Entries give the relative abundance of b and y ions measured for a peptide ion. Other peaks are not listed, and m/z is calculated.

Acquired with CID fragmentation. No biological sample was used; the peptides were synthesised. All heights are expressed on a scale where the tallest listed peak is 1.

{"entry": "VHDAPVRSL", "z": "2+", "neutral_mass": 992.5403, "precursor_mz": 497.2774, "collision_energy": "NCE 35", "mzs": [237.135, 237.655, 352.162, 375.235, 388.214, 423.199, 431.730, 447.743, 474.303, 571.356, 619.320, 642.393, 757.420], "intensities": [0.640, 0.120, 0.260, 0.020, 0.040, 0.160, 0.020, 0.600, 0.020, 0.310, 0.010, 0.340, 1.000], "label": ["b2", "y4++", "b3", "y3", "b7++", "b4", "b8++", "y8++", "y4", "y5", "b6", "y6", "y7"]}

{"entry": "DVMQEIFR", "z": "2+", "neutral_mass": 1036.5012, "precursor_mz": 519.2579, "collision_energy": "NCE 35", "mzs": [175.119, 215.103, 322.187, 346.143, 412.210, 435.271, 461.744, 474.202, 564.314, 603.244, 692.373, 716.328, 823.413, 863.397], "intensities": [0.070, 0.230, 0.420, 0.180, 1.000, 0.180, 0.070, 0.150, 0.320, 0.180, 0.450, 0.280, 0.570, 0.120], "label": ["y1", "b2", "y2", "b3", "y6++", "y3", "y7++", "b4", "y4", "b5", "y5", "b6", "y6", "b7"]}

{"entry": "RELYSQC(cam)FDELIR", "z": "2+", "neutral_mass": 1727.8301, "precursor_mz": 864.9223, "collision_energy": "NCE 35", "mzs": [286.151, 288.203, 389.198, 399.235, 401.287, 469.213, 476.731, 530.330, 540.761, 562.298, 600.261, 645.357, 649.330, 664.782, 665.808, 777.389, 786.872, 792.425, 937.420, 952.456, 1080.514, 1084.488, 1167.546, 1199.515, 1328.558, 1330.610, 1441.642, 1443.694, 1554.726, 1572.736], "intensities": [0.040, 0.020, 0.180, 0.020, 0.120, 0.010, 0.020, 0.790, 0.010, 0.070, 0.030, 0.060, 0.040, 0.060, 0.070, 0.090, 0.020, 0.060, 0.050, 0.050, 0.020, 0.060, 0.090, 1.000, 0.230, 0.070, 0.120, 0.130, 0.180, 0.090], "label": ["b2", "y2", "b6++", "b3", "y3", "b7++", "y7++", "y4", "y8++", "b4", "b9++", "y5", "b5", "b10++", "y10++", "b6", "y12++", "y6", "b7", "y7", "y8", "b8", "y9", "b9", "b10", "y10", "b11", "y11", "b12", "y12"]}

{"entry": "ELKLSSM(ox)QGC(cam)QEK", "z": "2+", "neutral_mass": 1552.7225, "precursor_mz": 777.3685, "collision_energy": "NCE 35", "mzs": [448.684, 467.239, 484.313, 564.245, 571.345, 621.266, 656.305, 658.377, 704.316, 712.847, 749.325, 896.360, 983.392, 1070.424, 1183.508, 1407.624], "intensities": [0.105, 0.158, 0.368, 0.105, 0.105, 0.316, 0.790, 0.053, 0.105, 0.842, 0.158, 0.158, 0.421, 1.000, 0.631, 0.105], "label": ["y7++", "b8++", "b4", "y4", "b5", "y5", "y11++", "b6", "b12++", "y12++", "y6", "y7", "y8", "y9", "y10", "b12"]}

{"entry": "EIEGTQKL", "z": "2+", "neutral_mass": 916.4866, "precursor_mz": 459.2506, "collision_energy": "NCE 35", "mzs": [132.102, 243.134, 245.155, 260.197, 338.187, 372.177, 388.255, 393.703, 394.729, 429.198, 489.303, 530.246, 546.325, 658.304, 675.367, 786.399, 788.451], "intensities": [0.091, 0.182, 0.045, 0.443, 0.386, 0.125, 0.466, 0.500, 0.170, 0.068, 0.159, 0.045, 1.000, 0.114, 0.614, 0.182, 0.045], "label": ["y1", "b2", "y4++", "y2", "y6++", "b3", "y3", "b7++", "y7++", "b4", "y4", "b5", "y5", "b6", "y6", "b7", "y7"]}

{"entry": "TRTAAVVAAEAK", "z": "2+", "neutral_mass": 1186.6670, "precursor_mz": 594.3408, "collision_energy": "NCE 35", "mzs": [218.150, 258.156, 347.193, 350.211, 385.730, 418.230, 421.248, 430.241, 465.766, 485.769, 489.267, 501.278, 521.288, 543.817, 588.335, 600.346, 687.404, 699.415, 758.441, 770.452, 829.478, 841.489, 930.525, 970.532, 1041.569], "intensities": [0.240, 0.030, 0.040, 0.060, 0.210, 0.090, 0.100, 0.020, 0.020, 0.050, 0.140, 0.060, 0.030, 0.020, 0.060, 0.100, 0.050, 0.300, 0.040, 0.300, 0.050, 0.280, 0.150, 1.000, 0.420], "label": ["y2", "b2", "y3", "b7++", "b8++", "y4", "b9++", "b4", "y10++", "b10++", "y5", "b5", "b11++", "y11++", "y6", "b6", "y7", "b7", "y8", "b8", "y9", "b9", "y10", "b10", "b11"]}

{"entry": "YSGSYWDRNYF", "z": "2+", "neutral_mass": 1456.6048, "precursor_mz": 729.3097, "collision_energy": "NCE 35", "mzs": [251.103, 329.150, 395.156, 443.193, 508.217, 532.235, 558.219, 565.239, 575.751, 599.294, 604.262, 646.770, 647.778, 714.321, 744.299, 859.326, 900.400, 1015.427, 1063.463, 1129.470, 1150.495, 1207.517, 1292.533, 1294.549], "intensities": [0.050, 0.100, 0.030, 0.020, 0.020, 0.020, 0.080, 0.130, 0.020, 0.160, 0.090, 1.000, 0.260, 0.230, 0.040, 0.080, 0.360, 0.100, 0.150, 0.180, 0.040, 0.140, 0.050, 0.030], "label": ["b2", "y2", "b4", "y3", "b8++", "y7++", "b5", "b9++", "y8++", "y4", "y9++", "b10++", "y10++", "y5", "b6", "b7", "y6", "b8", "y7", "b9", "y8", "y9", "b10", "y10"]}

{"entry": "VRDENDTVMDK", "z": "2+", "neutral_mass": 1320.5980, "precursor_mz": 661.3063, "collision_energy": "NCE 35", "mzs": [262.140, 393.180, 492.249, 500.246, 533.721, 588.253, 593.296, 611.772, 729.316, 822.366, 830.364, 929.432, 951.409, 1060.473, 1066.436, 1175.500], "intensities": [0.250, 0.625, 0.125, 0.375, 0.250, 0.125, 0.875, 0.875, 1.000, 0.500, 0.125, 0.750, 0.125, 0.625, 0.250, 0.875], "label": ["y2", "y3", "y4", "b4", "y9++", "b10++", "y5", "y10++", "b6", "y7", "b7", "b8", "y8", "b9", "y9", "b10"]}

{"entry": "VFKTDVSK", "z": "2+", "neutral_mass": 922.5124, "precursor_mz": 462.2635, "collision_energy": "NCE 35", "mzs": [147.113, 224.624, 234.145, 238.647, 247.144, 275.148, 296.160, 333.213, 339.195, 345.695, 375.239, 412.729, 448.240, 476.287, 549.288, 591.314, 677.383, 690.382, 777.414, 824.451], "intensities": [0.130, 0.020, 0.060, 0.020, 0.190, 0.050, 0.020, 0.350, 0.270, 0.030, 0.130, 0.640, 0.260, 0.030, 0.570, 0.310, 1.000, 0.070, 0.150, 0.120], "label": ["y1", "y4++", "y2", "b4++", "b2", "y5++", "b5++", "y3", "y6++", "b6++", "b3", "y7++", "y4", "b4", "y5", "b5", "y6", "b6", "b7", "y7"]}

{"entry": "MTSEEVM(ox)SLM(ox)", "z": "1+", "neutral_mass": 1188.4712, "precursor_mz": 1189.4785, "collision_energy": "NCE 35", "mzs": [449.170, 513.205, 578.213, 612.273, 677.281, 741.316, 824.316, 870.358, 911.349, 957.390, 1024.433, 1058.438], "intensities": [0.024, 0.159, 0.037, 0.122, 0.073, 0.012, 0.171, 0.024, 0.171, 0.110, 1.000, 0.024], "label": ["b4", "y4", "b5", "y5", "b6", "y6", "b7", "y7", "b8", "y8", "b9", "y9"]}